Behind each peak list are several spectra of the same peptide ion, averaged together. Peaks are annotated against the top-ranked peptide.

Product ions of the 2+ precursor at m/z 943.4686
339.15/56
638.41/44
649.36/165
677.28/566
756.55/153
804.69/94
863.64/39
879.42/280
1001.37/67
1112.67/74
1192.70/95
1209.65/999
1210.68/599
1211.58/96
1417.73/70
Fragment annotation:
756.55	y7+
1112.67	y11+
1209.65	y12+ +P
1417.73	y14+ +HA
677.28	b6+
1001.37	b10+
1192.70	y12-NH3+
649.36	a6+
1210.68	y12+ iso1
Best candidate: TFC(mmts)AHAPGAVEPLQSAIK, 90%
Chemical formula: C83H132N22O24S2 | Theoretical neutral mass: 1884.9226 Da | Share of listed intensity explained: 82% | Order taken from the database: T1-A4, H5-A6, G8-V10, P12-K18

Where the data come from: The material is from Escherichia coli. Fragmentation = HCD. MS2 resolution: low (0.5 m/z tolerance).